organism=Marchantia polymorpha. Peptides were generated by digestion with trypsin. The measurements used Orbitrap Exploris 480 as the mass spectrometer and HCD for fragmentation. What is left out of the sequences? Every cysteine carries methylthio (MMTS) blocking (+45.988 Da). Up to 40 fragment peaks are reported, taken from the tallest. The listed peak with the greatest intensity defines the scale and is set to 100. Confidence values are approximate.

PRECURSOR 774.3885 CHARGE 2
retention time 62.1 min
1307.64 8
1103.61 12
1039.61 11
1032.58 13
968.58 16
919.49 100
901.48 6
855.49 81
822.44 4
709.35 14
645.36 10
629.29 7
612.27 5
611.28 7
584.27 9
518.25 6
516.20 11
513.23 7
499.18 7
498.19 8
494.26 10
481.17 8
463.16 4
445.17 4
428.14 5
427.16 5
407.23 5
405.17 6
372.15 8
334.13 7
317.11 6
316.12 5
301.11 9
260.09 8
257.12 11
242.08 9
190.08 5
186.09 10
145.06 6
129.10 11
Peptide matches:
1. GSDGQALPLSQSM(ox)LK - almost certain, 99%
Chemical formula: C64H110N18O24S | Calculated mass: 1546.7661 Da | Explained intensity: 87% | Cleavages seen: 10 of 14 | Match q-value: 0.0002 | Source protein: non-specific serine/threonine protein kinase (AXG93_2587s1380, A0A176WSA1) | Protein positions: 85-99
Fragment matches: 919.49 -> y8, 855.49 -> y8-CH4SO, 968.58 -> y9-CH4SO, 709.35 -> y6, 1032.58 -> y9, 1103.61 -> y10, 516.20 -> b6, 1039.61 -> y10-CH4SO, 129.10 -> y1-H2O, 257.12 -> GQA internal, 186.09 -> GQ internal, 645.36 -> y6-CH4SO, 494.26 -> y4, 301.11 -> DGQ internal, 242.08 -> b3-H2O, 498.19 -> b6-H2O, 260.09 -> b3, 372.15 -> DGQA internal, 629.29 -> b7, 499.18 -> b6-NH3, 611.28 -> b7-H2O, 145.06 -> b2, 317.11 -> b4, 901.48 -> y8-H2O, 428.14 -> b5-NH3, 612.27 -> b7-NH3, 427.16 -> b5-H2O, 407.23 -> y3, 445.17 -> b5, 822.44 -> y7